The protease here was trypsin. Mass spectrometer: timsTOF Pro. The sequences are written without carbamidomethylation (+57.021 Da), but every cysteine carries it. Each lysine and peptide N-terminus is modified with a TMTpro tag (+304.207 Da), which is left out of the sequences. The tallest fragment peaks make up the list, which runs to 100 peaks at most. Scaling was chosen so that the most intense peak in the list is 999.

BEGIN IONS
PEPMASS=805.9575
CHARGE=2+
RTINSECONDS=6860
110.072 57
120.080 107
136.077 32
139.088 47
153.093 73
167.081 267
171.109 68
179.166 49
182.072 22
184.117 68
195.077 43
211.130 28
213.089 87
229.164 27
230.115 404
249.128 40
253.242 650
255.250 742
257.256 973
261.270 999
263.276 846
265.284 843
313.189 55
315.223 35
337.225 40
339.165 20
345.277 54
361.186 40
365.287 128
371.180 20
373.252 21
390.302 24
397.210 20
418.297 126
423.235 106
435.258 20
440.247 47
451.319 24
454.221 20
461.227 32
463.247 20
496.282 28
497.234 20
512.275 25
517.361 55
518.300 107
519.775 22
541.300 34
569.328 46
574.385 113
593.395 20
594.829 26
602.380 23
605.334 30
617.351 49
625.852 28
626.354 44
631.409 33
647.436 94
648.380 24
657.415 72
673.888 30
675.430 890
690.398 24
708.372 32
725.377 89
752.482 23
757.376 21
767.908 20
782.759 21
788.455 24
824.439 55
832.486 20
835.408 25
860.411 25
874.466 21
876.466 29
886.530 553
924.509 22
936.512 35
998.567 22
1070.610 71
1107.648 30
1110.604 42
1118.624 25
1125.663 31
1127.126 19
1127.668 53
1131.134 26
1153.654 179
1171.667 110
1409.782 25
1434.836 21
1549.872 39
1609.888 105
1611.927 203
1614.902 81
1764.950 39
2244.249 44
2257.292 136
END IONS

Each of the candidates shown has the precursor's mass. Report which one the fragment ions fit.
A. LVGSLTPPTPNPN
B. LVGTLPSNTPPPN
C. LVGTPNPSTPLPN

Option: C; peptide: LVGTPNPSTPLPN.

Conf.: 99%
Ion assignments: y2-NH3 (213.09), y2 (230.12), a1 (390.30), b1 (418.30), y4 (440.25), internal PNPST (497.23), b2 (517.36), y5 (541.30), b3 (574.39), a4 (647.44), b4-H2O (657.42), b4 (675.43), y7 (725.38), b6 (886.53), b8 (1070.61), b9-H2O (1153.65), b9 (1171.67)